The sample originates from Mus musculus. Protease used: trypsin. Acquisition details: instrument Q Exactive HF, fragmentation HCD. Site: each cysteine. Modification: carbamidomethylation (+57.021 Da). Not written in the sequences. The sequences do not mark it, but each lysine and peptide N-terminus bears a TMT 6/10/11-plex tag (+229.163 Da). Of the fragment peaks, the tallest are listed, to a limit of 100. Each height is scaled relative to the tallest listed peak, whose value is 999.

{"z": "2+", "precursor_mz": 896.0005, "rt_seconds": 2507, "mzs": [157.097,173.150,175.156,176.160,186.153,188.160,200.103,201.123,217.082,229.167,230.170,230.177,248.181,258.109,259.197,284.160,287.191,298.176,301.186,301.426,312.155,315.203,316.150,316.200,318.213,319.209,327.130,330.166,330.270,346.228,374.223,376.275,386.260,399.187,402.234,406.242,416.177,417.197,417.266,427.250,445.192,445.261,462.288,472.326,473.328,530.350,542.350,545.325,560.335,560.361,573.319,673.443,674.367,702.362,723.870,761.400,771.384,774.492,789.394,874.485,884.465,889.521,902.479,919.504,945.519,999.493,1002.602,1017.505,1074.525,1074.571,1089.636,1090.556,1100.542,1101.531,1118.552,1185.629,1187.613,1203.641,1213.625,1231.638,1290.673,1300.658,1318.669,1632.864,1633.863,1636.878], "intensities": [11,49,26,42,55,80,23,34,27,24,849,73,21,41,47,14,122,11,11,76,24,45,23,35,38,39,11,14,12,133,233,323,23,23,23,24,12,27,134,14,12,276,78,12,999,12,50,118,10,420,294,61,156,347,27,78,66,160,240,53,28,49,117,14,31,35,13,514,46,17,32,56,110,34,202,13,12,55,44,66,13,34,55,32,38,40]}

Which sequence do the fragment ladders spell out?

Taking the precursor at m/z 896.0005 with its charge of 2+, we get a neutral mass of 1789.986 Da.

From the C-terminus, the y series, with water plus one proton (19.018) as its origin:
y1 376.275: +357.257 = K(+229.16)
y2 473.328: +97.053 = P
y3 560.361: +87.033 = S
y4 673.443: +113.082 = L/I
y5 774.492: +101.049 = T
y6 889.521: +115.029 = D
y7 1002.602: +113.081 = L/I
y8 1089.636: +87.034 = S
Remaining mass between the last y ion and MH+: 701.36 = a stretch of undetermined residues

b ladder, read from the N-terminal end, beginning with a proton (1.007):
b1 287.191: +286.184 = G with the terminal +229.16
b2 374.223: +87.032 = S
b3 445.261: +71.038 = A
b4 573.319: +128.058 = Q
b5 702.362: +129.043 = E
b6 789.394: +87.032 = S
b7 902.479: +113.085 = L/I
b8 1017.505: +115.026 = D
b9 1118.552: +101.047 = T
b10 1231.638: +113.086 = L/I
b11 1318.669: +87.031 = S
Step from the final b ion to the whole peptide (MH+ - H2O): 454.31 = a mass that would fit K(+229.16) + P

Calculated mass 1789.983 Da; matched peptide GSAQESLDTISPK. The mass differences alone cannot distinguish L from I.

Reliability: 0.99
Marked peaks:
ion	m/z
y2	473.328
intact tag	230.170
b8	1017.505
y3	560.361
b5	702.362
y1	376.275
b4	573.319
b3	445.261
b6	789.394
b2	374.223
b9	1118.552
y5	774.492
a5	674.367
a3	417.266
a2	346.228
b1	287.191
y8^2	545.325
b7	902.479
b9-18	1100.542
a6	761.400
b6-18	771.384
b10	1231.638
y4	673.443
a9	1090.556
b11	1318.669
a10	1203.641
a7	874.485
y3-18	542.350
y6	889.521
a1	259.197
b10-18	1213.625
internal QE	258.109
b8-18	999.493
b9-17	1101.531
internal SL	201.123
b11-18	1300.658
y8	1089.636
b7-18	884.465
internal ES	217.082
internal SLDT	417.197
internal ESL-18	312.155
internal AQ	200.103
internal SLD	316.150
internal ESL	330.166
b3-18	427.250
y7	1002.602
a11	1290.673
internal ESLD	445.192
internal SAQE	416.177
internal ISP	298.176